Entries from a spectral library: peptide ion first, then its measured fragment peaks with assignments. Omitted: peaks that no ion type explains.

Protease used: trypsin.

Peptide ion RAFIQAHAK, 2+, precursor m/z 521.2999
  129.102 : 3% y1-H2O
  218.148 : 7% y2
  375.218 : 3% b3
  488.298 : 6% b4
  599.331 : 4% b5-NH3
  616.354 : 6% b5
  659.397 : 14% a6
  670.369 : 3% b6-NH3
  687.400 : 28% b6
  796.463 : 8% a7
  824.468 : 13% b7
  1041.594 : 100% prec
Assignment confidence: 99%